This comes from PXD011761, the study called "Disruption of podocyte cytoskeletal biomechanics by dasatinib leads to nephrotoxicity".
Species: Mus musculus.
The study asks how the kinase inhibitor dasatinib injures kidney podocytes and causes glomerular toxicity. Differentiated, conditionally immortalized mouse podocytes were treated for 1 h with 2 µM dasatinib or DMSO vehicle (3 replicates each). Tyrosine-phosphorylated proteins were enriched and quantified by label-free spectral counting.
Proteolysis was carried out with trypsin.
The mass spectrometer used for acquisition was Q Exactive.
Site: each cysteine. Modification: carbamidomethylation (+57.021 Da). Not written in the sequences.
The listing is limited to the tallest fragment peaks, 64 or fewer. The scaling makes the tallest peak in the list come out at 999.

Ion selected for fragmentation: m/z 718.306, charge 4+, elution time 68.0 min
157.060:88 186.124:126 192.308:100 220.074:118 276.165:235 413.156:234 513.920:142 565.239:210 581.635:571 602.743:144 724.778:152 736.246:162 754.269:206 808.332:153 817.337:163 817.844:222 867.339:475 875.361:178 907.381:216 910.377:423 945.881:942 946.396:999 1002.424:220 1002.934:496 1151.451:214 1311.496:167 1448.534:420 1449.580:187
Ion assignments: 276.165 = y2 +TR, 565.239 = y4 +CE, 808.332 = y6 +NE, 907.381 = y7 +V, 1151.451 = y9 +ED, 1311.496 = y10 +C, 1448.534 = y11 +H, 724.778 = y11^2, 817.337 = y13^2 +GK, 910.377 = y15^2 +AD, 945.881 = y16^2 +A, 1002.424 = y17^2 +L, 754.269 = b7, 867.339 = b8 +L, 736.246 = b7-H2O, 220.074 = a2, 186.124 = int GK, 817.844 = y13^2 M+1, 1002.934 = y17^2 M+1
Candidate: CSCAAGFLLAADGKHCEDVNECETR (very high, 99%)
Modifications: only the fixed ones; Molecular formula: C114H180N36O43S4; Explained intensity: 67%; Bond coverage: 12 of 24; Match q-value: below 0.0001; From protein: Fibulin-2 (Fbln2, P37889); Protein positions: 963-987; Organism: Mus musculus; Residues the ladder does not order: C1-F7, A11-D12, G13-K14, E17-D18, N20-E21, C22-E23, T24-R25